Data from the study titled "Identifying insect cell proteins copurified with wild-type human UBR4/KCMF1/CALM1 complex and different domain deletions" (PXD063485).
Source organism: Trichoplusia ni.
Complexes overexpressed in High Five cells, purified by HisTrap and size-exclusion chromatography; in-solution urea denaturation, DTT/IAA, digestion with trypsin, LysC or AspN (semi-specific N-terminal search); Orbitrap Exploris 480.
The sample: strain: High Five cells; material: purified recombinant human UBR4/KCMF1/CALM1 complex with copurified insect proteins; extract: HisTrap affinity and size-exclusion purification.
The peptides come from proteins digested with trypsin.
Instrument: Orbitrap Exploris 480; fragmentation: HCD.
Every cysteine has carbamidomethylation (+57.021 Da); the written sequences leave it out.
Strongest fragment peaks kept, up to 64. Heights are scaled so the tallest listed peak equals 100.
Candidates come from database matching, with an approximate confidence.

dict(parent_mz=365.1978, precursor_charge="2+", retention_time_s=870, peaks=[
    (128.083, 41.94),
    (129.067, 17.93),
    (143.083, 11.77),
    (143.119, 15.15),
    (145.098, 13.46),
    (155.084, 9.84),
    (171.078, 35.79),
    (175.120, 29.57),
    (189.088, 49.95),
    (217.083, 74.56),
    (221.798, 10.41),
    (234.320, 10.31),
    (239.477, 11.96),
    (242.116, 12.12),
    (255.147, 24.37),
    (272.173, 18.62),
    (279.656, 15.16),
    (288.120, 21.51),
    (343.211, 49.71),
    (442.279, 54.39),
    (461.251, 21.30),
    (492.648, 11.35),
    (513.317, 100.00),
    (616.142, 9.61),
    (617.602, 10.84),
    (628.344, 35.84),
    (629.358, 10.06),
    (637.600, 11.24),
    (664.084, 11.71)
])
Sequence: TDAVAPR
Probability: 99%
PTMs: none
Formula: C30H52N10O11
Theoretical neutral mass: 728.3817 Da
Error: -0.9 ppm
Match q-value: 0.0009
Protein's organism: Trichoplusia ni
Observed mass: 728.381 Da
Stretches of unproven order: none
Fragment ions:
y1 175.120
y2 272.173
y3 343.211
y4 442.279
y5 513.317
y6 628.344
b2 217.083
b3 288.120
y2-17 255.147
a2 189.088